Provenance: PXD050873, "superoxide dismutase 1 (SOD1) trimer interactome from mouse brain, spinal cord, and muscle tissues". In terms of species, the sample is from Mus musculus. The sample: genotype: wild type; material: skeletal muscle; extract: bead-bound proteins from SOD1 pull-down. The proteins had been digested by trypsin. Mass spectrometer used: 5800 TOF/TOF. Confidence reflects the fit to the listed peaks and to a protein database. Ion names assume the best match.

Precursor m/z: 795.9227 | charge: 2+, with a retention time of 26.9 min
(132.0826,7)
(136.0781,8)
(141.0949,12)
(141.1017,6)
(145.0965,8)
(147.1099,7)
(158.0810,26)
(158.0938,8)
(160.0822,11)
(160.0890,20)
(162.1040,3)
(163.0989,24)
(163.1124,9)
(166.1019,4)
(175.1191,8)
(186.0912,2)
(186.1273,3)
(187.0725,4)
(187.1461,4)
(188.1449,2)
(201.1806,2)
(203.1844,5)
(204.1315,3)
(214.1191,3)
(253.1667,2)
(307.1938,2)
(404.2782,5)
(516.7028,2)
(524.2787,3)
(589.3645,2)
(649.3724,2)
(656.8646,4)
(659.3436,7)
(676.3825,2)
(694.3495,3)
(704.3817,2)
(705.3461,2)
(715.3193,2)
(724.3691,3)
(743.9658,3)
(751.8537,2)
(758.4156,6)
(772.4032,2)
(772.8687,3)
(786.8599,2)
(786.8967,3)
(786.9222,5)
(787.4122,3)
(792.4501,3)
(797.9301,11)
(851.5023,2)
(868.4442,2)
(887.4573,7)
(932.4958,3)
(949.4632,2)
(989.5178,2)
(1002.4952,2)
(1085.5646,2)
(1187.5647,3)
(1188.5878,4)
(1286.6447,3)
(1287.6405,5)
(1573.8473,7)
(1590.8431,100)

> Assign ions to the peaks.
- 175.1191: y1
- 659.3436: y7
- 758.4156: y8
- 887.4573: y9
- 1002.4952: y10
- 1187.5647: y12
- 404.2782: b1
- 589.3645: b3
- 704.3817: b4
- 932.4958: b6
- 989.5178: b7
- 158.0938: y1-17
- 786.9222: parent-18^2
- 787.4122: parent-17^2
- 1590.8431: parent

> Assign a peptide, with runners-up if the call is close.
[+304.2054]-VNADEVGGEALGR
Reliability: 99%

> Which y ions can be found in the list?
y1, y7, y8, y9, y10 and y12.